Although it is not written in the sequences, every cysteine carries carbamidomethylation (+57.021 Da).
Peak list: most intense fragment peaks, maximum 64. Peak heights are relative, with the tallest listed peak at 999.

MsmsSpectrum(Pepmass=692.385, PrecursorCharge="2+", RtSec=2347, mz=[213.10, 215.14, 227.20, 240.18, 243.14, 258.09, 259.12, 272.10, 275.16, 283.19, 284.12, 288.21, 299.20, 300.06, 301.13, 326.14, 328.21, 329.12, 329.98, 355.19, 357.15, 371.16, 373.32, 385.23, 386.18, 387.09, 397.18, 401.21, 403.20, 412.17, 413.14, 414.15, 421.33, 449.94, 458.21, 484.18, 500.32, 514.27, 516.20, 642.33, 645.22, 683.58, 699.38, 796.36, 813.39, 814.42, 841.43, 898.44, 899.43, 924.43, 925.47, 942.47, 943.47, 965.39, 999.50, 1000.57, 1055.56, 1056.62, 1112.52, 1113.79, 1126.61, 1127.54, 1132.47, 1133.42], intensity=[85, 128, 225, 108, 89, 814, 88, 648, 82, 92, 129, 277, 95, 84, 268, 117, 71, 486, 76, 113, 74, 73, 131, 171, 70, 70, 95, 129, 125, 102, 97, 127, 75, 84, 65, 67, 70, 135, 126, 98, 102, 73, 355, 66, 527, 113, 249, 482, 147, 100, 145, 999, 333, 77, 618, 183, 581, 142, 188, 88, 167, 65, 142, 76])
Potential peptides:
  GEAAIENGQLILR - firm, 99%
Elemental formula: C59H102N18O20
Calculated monoisotopic mass: 1382.7518 Da
Protein match: Putative dipeptidase YtjP (ytjP, O34944)
Protein positions: 249-261
Species: Bacillus subtilis
Peak identities: b3 258.09, y2 288.21, a4 301.13, b4 329.12, y3 401.21, a5 414.15, y4 514.27, y5 642.33, y6 699.38, y7-NH3 796.36, y7 813.39, y7+i 814.42, y8-H2O 924.43, y8-NH3 925.47, y8 942.47, y8+i 943.47, b10-H2O 965.39, y9 1055.56, y9+i 1056.62, y10 1126.61, y10+i 1127.54

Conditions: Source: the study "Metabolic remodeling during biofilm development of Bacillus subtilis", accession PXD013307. Material from Bacillus subtilis subsp. subtilis NCIB 3610 = ATCC 6051 = DSM 10 was analysed. Sample conditions: strain: NCIB 3610; material: pellicle biofilm cells; time: 28 h. Cleavage enzyme: trypsin. Fragmentation method: HCD. Fragment m/z values are accurate only to about 0.5.